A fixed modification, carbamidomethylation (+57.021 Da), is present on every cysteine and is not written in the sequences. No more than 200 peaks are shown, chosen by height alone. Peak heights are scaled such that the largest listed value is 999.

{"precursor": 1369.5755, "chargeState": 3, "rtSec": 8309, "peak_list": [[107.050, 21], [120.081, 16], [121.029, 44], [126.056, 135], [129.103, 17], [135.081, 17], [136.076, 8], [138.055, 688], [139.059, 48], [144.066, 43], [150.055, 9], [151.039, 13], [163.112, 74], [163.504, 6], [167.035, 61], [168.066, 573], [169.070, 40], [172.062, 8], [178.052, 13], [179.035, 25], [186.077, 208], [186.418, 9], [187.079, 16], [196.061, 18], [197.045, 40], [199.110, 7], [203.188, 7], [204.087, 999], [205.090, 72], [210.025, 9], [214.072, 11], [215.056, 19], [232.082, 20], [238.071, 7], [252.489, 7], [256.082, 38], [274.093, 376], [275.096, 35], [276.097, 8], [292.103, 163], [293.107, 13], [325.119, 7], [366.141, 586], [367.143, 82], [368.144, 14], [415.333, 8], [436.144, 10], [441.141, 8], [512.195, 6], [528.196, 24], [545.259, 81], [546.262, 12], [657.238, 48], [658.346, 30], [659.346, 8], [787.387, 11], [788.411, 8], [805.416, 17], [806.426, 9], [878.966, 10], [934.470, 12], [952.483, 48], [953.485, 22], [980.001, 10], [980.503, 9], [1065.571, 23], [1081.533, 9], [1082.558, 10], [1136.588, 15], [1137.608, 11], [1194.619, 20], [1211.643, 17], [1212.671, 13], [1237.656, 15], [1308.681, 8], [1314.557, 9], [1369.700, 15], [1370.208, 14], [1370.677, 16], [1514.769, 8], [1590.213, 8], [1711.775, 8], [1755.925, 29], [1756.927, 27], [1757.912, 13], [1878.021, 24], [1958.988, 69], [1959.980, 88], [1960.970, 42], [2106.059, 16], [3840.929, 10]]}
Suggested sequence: YLGNATAIFFLPDEGK plus an N-glycan near 2351 Da; its composition is open, 0.90
Ion assignments: 545.259 [y5], 658.346 [y6], 805.416 [y7], 952.483 [y8], 1065.571 [y9], 1237.656 [y11], 1211.643 [b11], 129.103 [y1-H2O], 934.470 [b9-NH3], 1194.619 [b11-NH3], 138.055 [ox HexNAc fragment], 144.066 [ox HexNAc fragment], 168.066 [ox HexNAc-2H2O], 186.077 [ox HexNAc-H2O], 204.087 [ox HexNAc], 366.141 [ox HexHexNAc], 528.196 [ox Hex2HexNAc], 980.001 [Y1²⁺], 1755.925 [Y0], 1958.988 [Y1], 120.081 [imm. F], 139.059 [ox HexNAc fragment+i], 169.070 [ox HexNAc-2H2O+i], 187.079 [ox HexNAc-H2O+i], 205.090 [ox HexNAc+i], 367.143 [ox HexHexNAc+i], 368.144 [ox HexHexNAc+2i], 546.262 [y5+i], 659.346 [y6+i], 806.426 [y7+i], 953.485 [y8+i], 980.503 [Y1²⁺+i], 1756.927 [Y0+i], 1959.980 [Y1+i], 1960.970 [Y1+2i]

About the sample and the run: The origin of the sample is Homo sapiens. The sample: strain: Huh7.5; material: hepatoma cells; treatment: transfected with eYFP-ATZ; extract: GFP-Trap pull-down of eYFP-ATZ. The proteins were cleaved with trypsin. Fragmentation used: HCD.